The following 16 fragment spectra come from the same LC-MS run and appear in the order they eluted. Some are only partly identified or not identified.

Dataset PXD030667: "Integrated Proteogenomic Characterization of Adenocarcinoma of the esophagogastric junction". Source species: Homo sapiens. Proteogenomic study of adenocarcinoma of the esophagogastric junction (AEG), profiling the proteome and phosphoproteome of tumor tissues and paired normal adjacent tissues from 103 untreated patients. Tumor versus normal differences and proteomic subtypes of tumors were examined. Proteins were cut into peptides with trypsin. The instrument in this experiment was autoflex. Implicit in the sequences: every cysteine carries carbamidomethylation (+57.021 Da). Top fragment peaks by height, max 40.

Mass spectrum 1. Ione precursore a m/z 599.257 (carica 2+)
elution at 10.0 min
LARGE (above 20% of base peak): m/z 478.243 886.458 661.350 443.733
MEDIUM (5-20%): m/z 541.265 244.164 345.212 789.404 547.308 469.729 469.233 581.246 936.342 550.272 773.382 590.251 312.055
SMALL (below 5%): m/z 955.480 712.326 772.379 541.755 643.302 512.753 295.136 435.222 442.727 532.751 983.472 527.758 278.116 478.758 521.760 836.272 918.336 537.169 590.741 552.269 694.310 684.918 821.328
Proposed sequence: GSS(+79.97)PQNTTTPK
Est. probability: 98%
Calculated mass: 1196.5074 Da
Peak identities: 478.243 y9-H3PO4^2+, 886.458 y8, 661.350 y6, 443.733 y8^2+, 244.164 y2, 345.212 y3, 789.404 y7, 547.308 y5, 936.342 b9-H2O, 550.272 parent-H3PO4^2+, 590.251 parent-H2O^2+, 312.055 b3, 955.480 y9-H3PO4, 772.379 y7-NH3, 643.302 PQNTTT internal, 435.222 y8-NH3^2+, 521.760 y10-H3PO4^2+, 836.272 b8-NH3, 537.169 b5, 590.741 parent-NH3^2+

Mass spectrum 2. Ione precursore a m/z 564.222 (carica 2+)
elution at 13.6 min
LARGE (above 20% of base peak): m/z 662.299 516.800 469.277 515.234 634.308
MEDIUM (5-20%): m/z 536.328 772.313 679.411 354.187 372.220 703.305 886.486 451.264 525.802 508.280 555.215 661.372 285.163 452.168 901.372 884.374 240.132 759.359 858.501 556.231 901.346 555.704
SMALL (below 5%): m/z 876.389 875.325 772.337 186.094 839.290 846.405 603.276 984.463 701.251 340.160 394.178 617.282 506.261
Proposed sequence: KES(+79.97)FESSPH
Est. probability: 95%
Calculated mass: 1126.4332 Da
Peak identities: 515.234 parent-H3PO4^2+, 703.305 y6, 555.215 parent-H2O^2+, 901.372 y8-H3PO4, 240.132 b2-H2O, 556.231 y5, 555.704 parent-NH3^2+, 875.325 b7, 772.337 y7-H3PO4, 603.276 b5-H3PO4, 701.251 b5, 340.160 y3

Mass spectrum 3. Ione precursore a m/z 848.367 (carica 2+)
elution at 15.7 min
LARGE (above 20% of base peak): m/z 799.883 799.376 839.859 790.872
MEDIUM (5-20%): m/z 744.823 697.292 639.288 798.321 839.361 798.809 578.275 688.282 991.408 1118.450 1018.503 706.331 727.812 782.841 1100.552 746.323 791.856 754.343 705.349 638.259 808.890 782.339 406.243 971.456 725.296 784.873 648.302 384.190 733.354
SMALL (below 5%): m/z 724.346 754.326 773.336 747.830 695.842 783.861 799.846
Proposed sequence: SNS(+79.97)LDKHQQSSTLGN
Est. probability: 60%
Runners-up: S(+79.97)NSLDKHQQSSTLGN 20%
The fragments leave the site open.
Peak identities (best match): 799.883 parent-H3PO4^2+ isotope, 799.376 parent-H3PO4^2+, 839.859 parent-NH3^2+, 744.823 b13-H2O^2+, 697.292 b12^2+, 839.361 parent-H2O^2+, 578.275 y6, 688.282 b12-H2O^2+, 1118.450 b9, 706.331 y7, 782.841 b14^2+ isotope, 638.259 b11-NH3^2+, 782.339 b14^2+, 971.456 y9, 725.296 b6, 648.302 b12-H3PO4^2+, 384.190 b4-H3PO4, 733.354 b14-H3PO4^2+, 773.336 b14-H2O^2+, 747.830 y13^2+

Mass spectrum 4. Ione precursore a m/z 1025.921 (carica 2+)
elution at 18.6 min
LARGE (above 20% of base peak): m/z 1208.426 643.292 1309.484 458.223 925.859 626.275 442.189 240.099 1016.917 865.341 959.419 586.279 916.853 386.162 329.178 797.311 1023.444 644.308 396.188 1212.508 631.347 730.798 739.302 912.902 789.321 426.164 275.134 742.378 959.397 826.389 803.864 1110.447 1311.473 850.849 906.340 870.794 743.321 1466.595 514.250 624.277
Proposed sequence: SIQEQGVTSNTS(+79.97)DSESSSK
Est. probability: 70%
Runners-up: SIQEQGVTSNT(+79.97)SDSESSSK 20%; SIQEQGVTS(+79.97)NTSDSESSSK 5%
The fragments leave the site open.
Peak identities (best match): 1208.426 y11, 643.292 b6, 1309.484 y12, 458.223 b4, 925.859 y17^2+, 626.275 b6-NH3, 1016.917 parent-H2O^2+, 586.279 b5, 916.853 y17-H2O^2+, 386.162 QEQ internal, 329.178 b3, 797.311 y15^2+, 739.302 y7, 742.378 b7, 826.389 b8-NH3, 1110.447 y11-H3PO4, 624.277 y6

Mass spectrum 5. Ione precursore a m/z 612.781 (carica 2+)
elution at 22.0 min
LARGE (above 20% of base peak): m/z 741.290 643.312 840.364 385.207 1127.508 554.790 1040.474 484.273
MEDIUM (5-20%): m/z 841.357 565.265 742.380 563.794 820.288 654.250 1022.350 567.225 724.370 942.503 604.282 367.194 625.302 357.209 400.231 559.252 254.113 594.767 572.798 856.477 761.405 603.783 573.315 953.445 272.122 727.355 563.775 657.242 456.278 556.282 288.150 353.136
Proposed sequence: PSSLVSSS(+79.97)PQR
Est. probability: 95%
Calculated mass: 1223.5547 Da
Peak identities: 741.290 y6, 643.312 y6-H3PO4, 840.364 y7, 385.207 b4, 1127.508 y10, 1040.474 y9, 484.273 b5, 742.380 y7-H3PO4, 563.794 parent-H3PO4^2+, 654.250 y5, 567.225 y4, 942.503 y9-H3PO4, 604.282 parent-NH3^2+, 367.194 b4-H2O, 357.209 a4, 400.231 y3, 254.113 b3-H2O, 603.783 parent-H2O^2+, 953.445 y8, 272.122 b3, 727.355 b8-H3PO4, 456.278 a5, 556.282 y5-H3PO4

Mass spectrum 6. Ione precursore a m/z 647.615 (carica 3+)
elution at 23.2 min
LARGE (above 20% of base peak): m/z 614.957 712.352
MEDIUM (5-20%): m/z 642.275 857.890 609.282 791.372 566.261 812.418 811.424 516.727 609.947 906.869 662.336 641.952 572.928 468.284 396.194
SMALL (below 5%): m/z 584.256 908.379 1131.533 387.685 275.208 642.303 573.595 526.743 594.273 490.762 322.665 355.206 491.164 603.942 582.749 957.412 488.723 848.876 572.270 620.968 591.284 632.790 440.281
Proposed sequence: KPEIEDVGS(+79.97)DEEEEKK
Est. probability: 99%
Calculated mass: 1939.8300 Da
Peak identities: 614.957 parent-H3PO4^3+, 712.352 b6, 857.890 y15-H3PO4^2+, 791.372 y6, 566.261 y10-H3PO4^2+, 811.424 b7, 516.727 y9-H3PO4^2+, 906.869 y15^2+, 662.336 y5, 641.952 parent-NH3^3+, 468.284 b4, 396.194 y6^2+, 584.256 PEIED internal, 1131.533 y10-H3PO4, 387.685 y6-NH3^2+, 275.208 y2, 526.743 b10-H3PO4^2+, 322.665 y5-H2O^2+, 848.876 b15-H3PO4^2+

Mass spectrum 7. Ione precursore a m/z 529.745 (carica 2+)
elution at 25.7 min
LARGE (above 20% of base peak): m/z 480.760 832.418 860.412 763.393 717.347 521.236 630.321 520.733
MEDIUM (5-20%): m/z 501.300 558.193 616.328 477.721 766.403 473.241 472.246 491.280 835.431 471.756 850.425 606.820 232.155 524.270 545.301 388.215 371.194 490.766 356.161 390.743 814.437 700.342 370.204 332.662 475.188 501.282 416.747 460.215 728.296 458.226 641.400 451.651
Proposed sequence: KS(+79.97)FDLGSPK
Est. probability: 99%
Calculated mass: 1057.4845 Da
Peak identities: 480.760 parent-H3PO4^2+, 832.418 y8-H3PO4, 763.393 y7, 717.347 b7-H3PO4, 521.236 parent-NH3^2+, 630.321 b6-H3PO4, 501.300 y5, 558.193 b4, 616.328 y6, 388.215 y4, 371.194 y4-NH3, 370.204 y4-H2O, 460.215 b4-H3PO4, 728.296 b6

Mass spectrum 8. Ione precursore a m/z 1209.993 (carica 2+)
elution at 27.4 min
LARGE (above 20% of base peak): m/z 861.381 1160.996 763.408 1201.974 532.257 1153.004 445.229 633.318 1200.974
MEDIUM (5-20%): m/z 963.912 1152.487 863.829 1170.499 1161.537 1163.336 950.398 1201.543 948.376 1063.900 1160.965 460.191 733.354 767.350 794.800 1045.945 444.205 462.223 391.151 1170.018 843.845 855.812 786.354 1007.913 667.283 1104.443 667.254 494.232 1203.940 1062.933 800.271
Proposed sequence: IGHHSTSDDSSAYRS(+79.97)VDEVNY
Est. probability: 20%
Runners-up: IGHHSTSDDSS(+79.97)AYRSVDEVNY 15%; IGHHSTSDDS(+79.97)SAYRSVDEVNY 15%
The fragments leave the site open.
Peak identities (best match): 1160.996 parent-H3PO4^2+, 532.257 b5, 445.229 b4, 633.318 b6, 1200.974 parent-H2O^2+, 963.912 b18-H3PO4^2+, 950.398 b9, 948.376 b17^2+

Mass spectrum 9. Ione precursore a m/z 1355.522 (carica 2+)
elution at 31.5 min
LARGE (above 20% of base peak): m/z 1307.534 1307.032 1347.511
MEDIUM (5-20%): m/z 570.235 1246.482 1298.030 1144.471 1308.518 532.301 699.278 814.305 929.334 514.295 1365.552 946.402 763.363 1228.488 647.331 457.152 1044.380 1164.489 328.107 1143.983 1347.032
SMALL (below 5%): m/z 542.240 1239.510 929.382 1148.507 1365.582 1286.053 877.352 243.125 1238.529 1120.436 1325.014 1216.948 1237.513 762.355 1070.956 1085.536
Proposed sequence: DPDEGNNAEVTYSVSSEDSS(+79.97)DHFK via the M+1 peak
Est. probability: 25%
Runners-up: DPDEGNNAEVTYSVSSEDS(+79.97)SDHFK via the M+1 peak 20%
The fragments leave the site open.
Peak identities (best match): 946.402 y8-H3PO4, 457.152 b4, 1044.380 y8, 1120.436 y10-H3PO4

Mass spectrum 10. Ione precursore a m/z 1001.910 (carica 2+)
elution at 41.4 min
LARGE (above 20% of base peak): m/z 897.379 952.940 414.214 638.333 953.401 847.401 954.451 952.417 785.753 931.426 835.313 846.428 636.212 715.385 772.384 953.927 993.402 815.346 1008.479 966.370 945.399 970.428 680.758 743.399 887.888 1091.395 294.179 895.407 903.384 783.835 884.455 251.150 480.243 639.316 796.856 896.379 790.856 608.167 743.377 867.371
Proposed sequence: VPQEESLEDS(+79.97)DVDADFK
Est. probability: 70%
Peak identities: 952.940 parent-H3PO4^2+, 993.402 parent-NH3^2+, 1091.395 y9, 294.179 y2, 895.407 b8-NH3, 903.384 y16-H3PO4^2+, 480.243 y4

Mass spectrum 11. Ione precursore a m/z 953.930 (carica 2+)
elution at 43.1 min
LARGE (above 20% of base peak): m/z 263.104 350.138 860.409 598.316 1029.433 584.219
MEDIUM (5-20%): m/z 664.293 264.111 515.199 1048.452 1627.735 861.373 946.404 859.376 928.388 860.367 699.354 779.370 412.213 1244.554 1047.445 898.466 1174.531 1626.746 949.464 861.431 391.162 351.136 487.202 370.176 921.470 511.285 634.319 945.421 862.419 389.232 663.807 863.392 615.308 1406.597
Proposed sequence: HS(+79.97)PLSSGISTPVTNVSPM(+15.99)
Est. probability: 85%
Calculated mass: 1905.8543 Da
Peak identities: 263.104 y2, 350.138 y3, 860.409 y8, 598.316 PVTNVS internal, 1029.433 b10-H2O, 584.219 b5-H2O, 664.293 y6, 515.199 b4, 1627.735 b16-NH3, 946.404 b9, 859.376 b8, 928.388 b9-H2O, 779.370 b15^2+, 1047.445 b10, 1626.746 b16-H2O, 949.464 b10-H3PO4, 487.202 a4, 511.285 PVTNV internal, 945.421 parent-NH3^2+, 862.419 b17-H2O^2+, 663.807 b13-H2O^2+

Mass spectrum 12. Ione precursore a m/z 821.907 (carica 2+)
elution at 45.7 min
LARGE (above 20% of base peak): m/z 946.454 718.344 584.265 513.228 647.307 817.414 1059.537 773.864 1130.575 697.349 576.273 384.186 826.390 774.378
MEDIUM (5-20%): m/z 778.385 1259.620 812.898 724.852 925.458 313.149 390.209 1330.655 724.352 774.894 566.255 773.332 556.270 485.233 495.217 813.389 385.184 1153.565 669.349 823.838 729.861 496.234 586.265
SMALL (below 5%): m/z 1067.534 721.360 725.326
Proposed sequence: SPQAEAIEVAAGESAGR
Est. probability: 99%
Calculated mass: 1641.7958 Da
Peak identities: 946.454 y10, 718.344 y8, 584.265 b6, 513.228 b5, 647.307 y7, 817.414 y9, 1059.537 y11, 1130.575 y12, 697.349 b7, 576.273 y6, 384.186 b4, 826.390 b8, 778.385 y16^2+, 1259.620 y13, 812.898 parent-H2O^2+, 925.458 b9, 313.149 b3, 390.209 y4, 1330.655 y14, 566.255 b6-H2O, 556.270 a6, 485.233 a5, 495.217 b5-H2O, 813.389 parent-NH3^2+, 669.349 a7, 729.861 y15^2+, 1067.534 b11

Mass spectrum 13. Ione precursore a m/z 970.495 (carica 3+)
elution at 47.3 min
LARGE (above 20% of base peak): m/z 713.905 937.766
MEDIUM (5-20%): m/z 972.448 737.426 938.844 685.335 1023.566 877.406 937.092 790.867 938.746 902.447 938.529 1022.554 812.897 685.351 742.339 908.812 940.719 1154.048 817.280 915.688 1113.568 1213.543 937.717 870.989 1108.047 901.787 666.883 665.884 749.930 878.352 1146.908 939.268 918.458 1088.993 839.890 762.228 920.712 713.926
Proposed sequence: none found

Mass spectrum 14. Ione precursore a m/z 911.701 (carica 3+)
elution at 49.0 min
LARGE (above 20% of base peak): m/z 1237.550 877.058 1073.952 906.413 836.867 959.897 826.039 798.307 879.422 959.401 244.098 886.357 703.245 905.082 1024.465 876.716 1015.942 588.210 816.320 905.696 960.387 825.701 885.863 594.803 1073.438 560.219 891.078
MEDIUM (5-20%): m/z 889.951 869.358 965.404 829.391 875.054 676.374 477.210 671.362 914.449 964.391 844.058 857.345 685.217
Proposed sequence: EDDDIDLFGS(+79.97)DNEEEDKEAAQLR
Est. probability: 90%
Calculated mass: 2732.0974 Da
Peak identities: 836.867 y15-H3PO4^2+, 959.897 y16^2+ isotope, 798.307 b7-H2O, 959.401 y16^2+, 886.357 y15^2+ isotope, 703.245 b6, 1024.465 y18-H3PO4^2+, 1015.942 y17^2+, 588.210 b5, 816.320 b7, 905.696 parent-H2O^3+, 885.863 y15^2+, 594.803 y10^2+, 1073.438 y18^2+, 560.219 a5, 857.345 y14^2+

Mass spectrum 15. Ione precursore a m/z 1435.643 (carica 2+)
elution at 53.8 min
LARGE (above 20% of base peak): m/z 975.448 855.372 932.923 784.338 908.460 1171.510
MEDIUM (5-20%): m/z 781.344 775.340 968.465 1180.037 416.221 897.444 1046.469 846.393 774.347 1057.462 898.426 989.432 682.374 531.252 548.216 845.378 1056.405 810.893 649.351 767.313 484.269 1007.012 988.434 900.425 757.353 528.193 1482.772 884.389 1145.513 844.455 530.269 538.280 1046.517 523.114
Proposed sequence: ITSIS(+79.97)PTPEPPAALEDNPDAWGDGSPR
Est. probability: 55%
Runners-up: ITSISPT(+79.97)PEPPAALEDNPDAWGDGSPR 20%; ITS(+79.97)ISPTPEPPAALEDNPDAWGDGSPR 10%
The fragments leave the site open.
Peak identities (best match): 932.923 y18^2+, 908.460 b9-H3PO4, 1171.510 y11, 416.221 y4, 774.347 y7, 1057.462 y10, 682.374 b7-H3PO4, 531.252 y5, 845.378 y8, 484.269 b5-H3PO4, 988.434 b9-H2O, 884.389 y17^2+

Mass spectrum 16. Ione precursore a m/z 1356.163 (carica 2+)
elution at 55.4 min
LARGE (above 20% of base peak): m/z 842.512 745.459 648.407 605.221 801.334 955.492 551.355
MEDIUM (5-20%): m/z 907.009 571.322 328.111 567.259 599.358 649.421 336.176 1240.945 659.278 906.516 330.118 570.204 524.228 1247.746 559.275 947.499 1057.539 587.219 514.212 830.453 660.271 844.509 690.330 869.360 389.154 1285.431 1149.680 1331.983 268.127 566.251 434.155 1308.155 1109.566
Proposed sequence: ESEVCPVPTNSPS(+79.97)PPPLPPPPPLPK via the M+1 peak
Est. probability: 50%
Runners-up: ESEVCPVPTNS(+79.97)PSPPPLPPPPPLPK via the M+1 peak 30%
The fragments leave the site open.
Peak identities (best match): 842.512 y8, 745.459 y7, 648.407 y6, 605.221 b5, 955.492 y18^2+, 551.355 y5, 328.111 b3-H2O, 599.358 PPPLPP internal